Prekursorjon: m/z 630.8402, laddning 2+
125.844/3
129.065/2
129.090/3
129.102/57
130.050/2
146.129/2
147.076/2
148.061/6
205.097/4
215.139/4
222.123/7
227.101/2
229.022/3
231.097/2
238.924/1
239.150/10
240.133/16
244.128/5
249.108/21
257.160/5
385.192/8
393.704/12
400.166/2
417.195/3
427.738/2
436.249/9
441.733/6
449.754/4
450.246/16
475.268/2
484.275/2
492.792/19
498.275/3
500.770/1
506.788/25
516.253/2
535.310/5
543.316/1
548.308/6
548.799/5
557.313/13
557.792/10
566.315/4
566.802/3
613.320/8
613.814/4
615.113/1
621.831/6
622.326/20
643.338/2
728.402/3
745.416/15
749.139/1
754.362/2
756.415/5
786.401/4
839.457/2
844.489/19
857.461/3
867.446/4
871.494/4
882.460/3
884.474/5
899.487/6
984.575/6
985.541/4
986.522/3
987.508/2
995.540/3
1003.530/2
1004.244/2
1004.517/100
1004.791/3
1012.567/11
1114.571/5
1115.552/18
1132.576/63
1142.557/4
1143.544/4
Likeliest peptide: KQC[+57.0215]VNRIITE, probability 99%
Molecular formula: C52H93N17O17S; Monoisotopic mass: 1259.6656 Da; Error: +0.2 ppm; Matched intensity: 69%; Species: Homo sapiens; Observed mass: 1259.666 Da
Peak assignments:
148.061 y1
249.108 y2
475.268 y4
745.416 y6
844.489 y7
1004.517 y8
1132.576 y9
257.160 b2
417.195 b3
516.253 b4
786.401 b6
393.704 b6(2+)
899.487 b7
450.246 b7(2+)
1012.567 b8
506.788 b8(2+)
557.313 b9(2+)
130.050 y1-H2O
231.097 y2-H2O
728.402 y6-NH3
1114.571 y9-H2O
1115.552 y9-NH3
557.792 y9-H2O(2+)
239.150 b2-H2O
240.133 b2-NH3
400.166 b3-NH3
385.192 b6-NH3(2+)
882.460 b7-NH3
441.733 b7-NH3(2+)
995.540 b8-NH3
498.275 b8-NH3(2+)
548.308 b9-H2O(2+)
548.799 b9-NH3(2+)
871.494 a7
984.575 a8
621.831 p-H2O(2+)
622.326 p-NH3(2+)
215.139 internal-IT

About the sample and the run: Species sampled: Homo sapiens. Sample details: material: frontal cortex; clinical group: Alzheimer's disease. Protein cleavage by Lys-N. Spectra were acquired by HCD fragmentation; the instrument was Orbitrap Eclipse.